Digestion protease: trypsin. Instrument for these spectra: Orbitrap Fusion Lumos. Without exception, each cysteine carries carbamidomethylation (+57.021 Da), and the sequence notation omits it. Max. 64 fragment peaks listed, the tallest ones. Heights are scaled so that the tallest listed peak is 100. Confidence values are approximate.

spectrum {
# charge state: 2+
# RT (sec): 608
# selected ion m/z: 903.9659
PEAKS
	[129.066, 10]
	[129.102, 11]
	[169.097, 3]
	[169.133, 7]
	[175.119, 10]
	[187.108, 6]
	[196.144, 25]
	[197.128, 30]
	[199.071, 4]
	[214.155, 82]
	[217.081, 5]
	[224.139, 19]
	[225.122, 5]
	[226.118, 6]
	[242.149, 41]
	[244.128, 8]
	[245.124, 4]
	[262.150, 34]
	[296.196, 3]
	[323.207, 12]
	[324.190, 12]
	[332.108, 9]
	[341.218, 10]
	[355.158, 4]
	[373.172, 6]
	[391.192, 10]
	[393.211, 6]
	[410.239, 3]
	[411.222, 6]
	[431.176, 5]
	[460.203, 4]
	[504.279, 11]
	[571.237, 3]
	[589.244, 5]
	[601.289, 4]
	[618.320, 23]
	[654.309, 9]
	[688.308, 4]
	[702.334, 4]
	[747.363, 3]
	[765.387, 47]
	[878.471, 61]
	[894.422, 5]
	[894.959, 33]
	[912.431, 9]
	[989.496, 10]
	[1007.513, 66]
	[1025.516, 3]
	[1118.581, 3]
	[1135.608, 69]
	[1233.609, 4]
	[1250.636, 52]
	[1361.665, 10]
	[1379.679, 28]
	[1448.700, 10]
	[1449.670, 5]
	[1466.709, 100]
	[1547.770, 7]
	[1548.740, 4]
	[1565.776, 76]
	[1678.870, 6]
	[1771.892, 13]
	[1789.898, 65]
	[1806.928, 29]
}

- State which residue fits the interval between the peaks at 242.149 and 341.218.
  The gap comes to 99.069. The residue that fits is valine (V), residue mass 99.068.

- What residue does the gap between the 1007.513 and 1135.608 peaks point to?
  Measured gap 128.095 versus residue mass 128.095: a match to lysine (K).

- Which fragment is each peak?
  175.12 = y(1) +R | 262.15 = y(2) +S | 391.19 = y(3) +E | 504.28 = y(4) +L | 618.32 = y(5) +N | 765.39 = y(6) +F | 878.47 = y(7) +L | 1007.51 = y(8) +E | 1135.61 = y(9) +K | 1250.64 = y(10) +D | 1379.68 = y(11) +E | 1466.71 = y(12) +S | 1565.78 = y(13) +V | 1678.87 = y(14) +I | 242.15 = b(2) +QI | 341.22 = b(3) +V | 245.12 = y(2)-NH3 | 601.29 = y(5)-NH3 | 989.50 = y(8)-H2O | 1118.58 = y(9)-NH3 | 1233.61 = y(10)-NH3 | 1361.67 = y(11)-H2O | 1448.70 = y(12)-H2O | 1449.67 = y(12)-NH3 | 1547.77 = y(13)-H2O | 1548.74 = y(13)-NH3 | 224.14 = b(2)-H2O | 225.12 = b(2)-NH3 | 323.21 = b(3)-H2O | 324.19 = b(3)-NH3 | 410.24 = b(4)-H2O | 411.22 = b(4)-NH3 | 654.31 = b(6)-H2O | 912.43 = b(8)-NH3 | 1025.52 = b(9)-NH3 | 214.16 = a(2) | 894.96 = precursor-H2O²⁺ | 1806.93 = precursor | 169.10 = internal VS-H2O | 187.11 = internal VS | 199.07 = internal SE-H2O | 217.08 = internal SE | 244.13 = internal DK | 332.11 = internal SED | 355.16 = internal EDK-H2O | 373.17 = internal EDK | 431.18 = internal VSED | 460.20 = internal SEDK

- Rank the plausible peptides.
  QIVSEDKELFNLESR
Confidence: 99%
Also possible: none

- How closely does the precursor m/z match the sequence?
  The calculated m/z equals 903.9652; accordingly, the error equals +0.7 ppm.